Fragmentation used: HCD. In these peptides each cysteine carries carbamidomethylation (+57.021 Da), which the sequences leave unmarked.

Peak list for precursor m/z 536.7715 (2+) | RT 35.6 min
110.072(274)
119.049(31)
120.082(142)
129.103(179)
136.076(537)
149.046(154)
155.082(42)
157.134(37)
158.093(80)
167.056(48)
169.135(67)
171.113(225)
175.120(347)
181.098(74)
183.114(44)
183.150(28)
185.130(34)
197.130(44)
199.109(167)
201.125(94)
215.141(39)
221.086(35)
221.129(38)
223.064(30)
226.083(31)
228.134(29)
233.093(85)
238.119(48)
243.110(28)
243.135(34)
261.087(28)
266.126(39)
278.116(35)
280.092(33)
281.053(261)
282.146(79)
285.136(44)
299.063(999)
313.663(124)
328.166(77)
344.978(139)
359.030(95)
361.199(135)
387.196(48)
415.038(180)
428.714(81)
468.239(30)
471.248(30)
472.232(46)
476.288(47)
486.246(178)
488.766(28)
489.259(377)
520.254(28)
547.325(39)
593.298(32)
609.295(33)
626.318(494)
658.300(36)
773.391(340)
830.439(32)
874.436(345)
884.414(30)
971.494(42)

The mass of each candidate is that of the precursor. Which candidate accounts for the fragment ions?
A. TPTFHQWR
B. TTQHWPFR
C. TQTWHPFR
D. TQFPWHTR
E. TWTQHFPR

Answer: A
The b and y ions that match come to 11 for A, 3 for B, 3 for C, 3 for D and 3 for E.

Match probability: 99%
Peak annotations:
* 626.32 = y4
* 489.26 = y3
* 175.12 = y1
* 874.44 = y6
* 773.39 = y5
* 110.07 = H immonium
* 171.11 = a2
* 486.25 = y7++
* 199.11 = b2
* 120.08 = F immonium
* 361.20 = y2
* 313.66 = y4++
* 428.71 = y6-H2O++
* 158.09 = y1-NH3
* 282.15 = b3-H2O
* 181.10 = b2-H2O
* 387.20 = y5++
* 472.23 = y3-NH3
* 285.14 = int FH
* 971.49 = y7
* 266.13 = int HQ
* 609.30 = y4-NH3
* 471.25 = y3-H2O